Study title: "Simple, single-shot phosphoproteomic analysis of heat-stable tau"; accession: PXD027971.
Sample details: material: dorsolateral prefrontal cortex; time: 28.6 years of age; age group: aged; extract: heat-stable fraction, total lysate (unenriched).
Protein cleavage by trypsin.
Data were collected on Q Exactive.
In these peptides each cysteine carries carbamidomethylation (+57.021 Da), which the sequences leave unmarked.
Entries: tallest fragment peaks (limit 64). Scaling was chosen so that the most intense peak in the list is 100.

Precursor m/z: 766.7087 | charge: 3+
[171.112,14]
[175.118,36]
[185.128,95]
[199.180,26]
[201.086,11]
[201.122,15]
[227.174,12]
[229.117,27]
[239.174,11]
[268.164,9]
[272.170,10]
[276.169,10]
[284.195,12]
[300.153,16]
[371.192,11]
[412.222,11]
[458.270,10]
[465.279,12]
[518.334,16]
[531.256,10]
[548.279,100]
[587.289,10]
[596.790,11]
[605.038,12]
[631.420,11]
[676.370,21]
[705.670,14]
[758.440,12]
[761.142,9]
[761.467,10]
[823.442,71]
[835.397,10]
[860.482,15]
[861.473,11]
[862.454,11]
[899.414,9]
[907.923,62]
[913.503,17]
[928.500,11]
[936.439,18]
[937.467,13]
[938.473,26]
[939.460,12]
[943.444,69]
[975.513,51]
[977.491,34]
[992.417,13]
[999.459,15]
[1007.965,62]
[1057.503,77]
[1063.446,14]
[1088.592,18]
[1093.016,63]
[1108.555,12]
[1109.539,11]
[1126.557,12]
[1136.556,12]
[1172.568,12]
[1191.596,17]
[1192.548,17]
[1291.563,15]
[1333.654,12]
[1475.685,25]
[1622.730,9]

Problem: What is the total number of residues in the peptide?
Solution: Residue count: 19.

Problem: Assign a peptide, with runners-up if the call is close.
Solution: IAVEAPMREEYADFKPFER (confident)

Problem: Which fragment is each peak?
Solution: 171.112 -> int AV, 175.118 -> y(1), 185.128 -> b(2), 201.086 -> int EA, 201.122 -> int VE-28, 229.117 -> int VE, 276.169 -> int FK, 284.195 -> b(3), 300.153 -> int AVE, 371.192 -> int AVEA, 412.222 -> y(6)(2+), 531.256 -> y(4)-17, 548.279 -> y(4), 676.370 -> y(5), 823.442 -> y(6), 899.414 -> y(14)-17(2+), 907.923 -> y(14)(2+), 938.473 -> y(7), 943.444 -> y(15)(2+), 999.459 -> y(16)-17(2+), 1007.965 -> y(16)(2+), 1057.503 -> y(17)(2+), 1093.016 -> y(18)(2+), 1126.557 -> b(10), 1172.568 -> y(9), 1475.685 -> b(13), 1622.730 -> b(14)

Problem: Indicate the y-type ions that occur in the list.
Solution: y1, y4, y5, y6, y7, y9, y14, y15, y16, y17 and y18.

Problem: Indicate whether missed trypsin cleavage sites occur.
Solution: The count is 1, after R8.